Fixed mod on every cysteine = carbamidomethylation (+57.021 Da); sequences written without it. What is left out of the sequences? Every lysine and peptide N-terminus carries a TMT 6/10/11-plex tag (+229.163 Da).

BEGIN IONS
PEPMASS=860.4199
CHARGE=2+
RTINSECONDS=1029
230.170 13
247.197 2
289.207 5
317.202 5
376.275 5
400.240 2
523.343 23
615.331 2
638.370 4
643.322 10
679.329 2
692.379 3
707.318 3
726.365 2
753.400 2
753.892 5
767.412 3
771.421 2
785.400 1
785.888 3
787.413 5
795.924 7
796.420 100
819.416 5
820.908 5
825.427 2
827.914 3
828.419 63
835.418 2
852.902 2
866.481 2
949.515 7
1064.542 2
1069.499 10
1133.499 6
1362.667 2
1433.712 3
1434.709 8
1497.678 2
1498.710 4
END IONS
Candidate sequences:
1) SM[+15.9949]QDM[+15.9949]VEDFK - 0.90
Modifications: oxidation on M2 and oxidation on M5
Molecular formula: C67[13C]8H120N14[15N]2O25S2
Calculated mass: 1718.8261 Da
Precursor mass error: -0.5 ppm
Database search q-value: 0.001
Organism: Gallus gallus
Neutral mass: 1718.825 Da
Residues the ladder does not order: M2-D4
Peak assignments:
m/z 230.170: tag ion
m/z 289.207: a1+
m/z 317.202: b1+
m/z 376.275: y1+
m/z 400.240: b2-CH4SO+
m/z 523.343: y2+
m/z 638.370: y3+
m/z 643.322: b4-CH4SO+
m/z 679.329: a4+
m/z 707.318: b4+
m/z 767.412: y4+
m/z 828.419: precursor-CH4SO++
m/z 866.481: y5+
m/z 949.515: y6-CH4SO+
m/z 1064.542: y7-CH4SO+
m/z 1133.499: b8-CH4SO+

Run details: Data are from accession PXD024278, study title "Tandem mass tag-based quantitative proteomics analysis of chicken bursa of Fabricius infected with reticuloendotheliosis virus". Biological source: Gallus gallus. Recorded for this sample: strain: specific-pathogen-free chicken; material: bursa of Fabricius; fraction: 8. Enzymatic digestion was performed using trypsin. The spectra come from Q Exactive Plus, and fragmentation was by HCD.